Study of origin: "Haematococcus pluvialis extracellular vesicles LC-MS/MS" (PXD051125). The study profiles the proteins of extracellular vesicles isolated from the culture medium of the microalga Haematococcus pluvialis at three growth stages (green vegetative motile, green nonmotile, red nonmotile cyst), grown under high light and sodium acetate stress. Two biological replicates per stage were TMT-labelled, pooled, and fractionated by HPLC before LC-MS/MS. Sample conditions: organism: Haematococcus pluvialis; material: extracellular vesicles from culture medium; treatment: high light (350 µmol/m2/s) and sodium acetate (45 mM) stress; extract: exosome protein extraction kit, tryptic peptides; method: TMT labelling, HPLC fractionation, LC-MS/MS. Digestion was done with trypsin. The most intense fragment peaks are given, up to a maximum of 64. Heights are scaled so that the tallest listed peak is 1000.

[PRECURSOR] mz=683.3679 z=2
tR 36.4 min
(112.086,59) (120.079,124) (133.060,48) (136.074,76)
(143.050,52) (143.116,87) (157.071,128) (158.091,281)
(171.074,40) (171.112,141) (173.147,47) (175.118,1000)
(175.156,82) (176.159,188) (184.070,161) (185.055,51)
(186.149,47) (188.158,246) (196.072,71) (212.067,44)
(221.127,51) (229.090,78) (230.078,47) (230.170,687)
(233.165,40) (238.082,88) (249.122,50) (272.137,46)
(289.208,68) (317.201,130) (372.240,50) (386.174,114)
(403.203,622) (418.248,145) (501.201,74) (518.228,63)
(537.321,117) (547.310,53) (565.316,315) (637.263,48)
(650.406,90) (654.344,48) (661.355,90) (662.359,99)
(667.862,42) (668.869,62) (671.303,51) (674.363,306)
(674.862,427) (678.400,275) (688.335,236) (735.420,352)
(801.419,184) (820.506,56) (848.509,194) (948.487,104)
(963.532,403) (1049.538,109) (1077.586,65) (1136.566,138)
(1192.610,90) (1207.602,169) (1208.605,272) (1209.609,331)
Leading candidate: [TMT6plex]-STFLGLDNNR
Match confidence: confident
PTMs: a TMT 6/10/11-plex tag on the N-terminus | Calculated mass: 1364.7251 Da | Precursor mass error: -2.8 ppm | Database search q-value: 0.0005
Assigned peaks:
  112.09 R-NH3 immonium
  120.08 F immonium
  143.12 int(LG-CO)
  158.09 y1-NH3+
  171.11 int(LG)
  175.12 y1+
  221.13 int(TF-CO)
  229.09 int(NN)
  230.08 int(DN)
  230.17 whole tag
  249.12 int(TF)
  272.14 y2-NH3+
  289.21 a1+
  317.20 b1+
  386.17 y3-NH3+
  403.20 y3+
  418.25 b2+
  501.20 y4-NH3+
  518.23 y4+
  537.32 a3+
  547.31 b3-H2O+
  565.32 b3+
  650.41 a4+
  671.30 y6-NH3+
  674.36 parent-H2O++
  674.86 parent-H2O++ 13C
  678.40 b4+
  688.34 y6+
  735.42 b5+
  801.42 y7+
  820.51 a6+
  848.51 b6+
  948.49 y8+
  963.53 b7+
  1049.54 y9+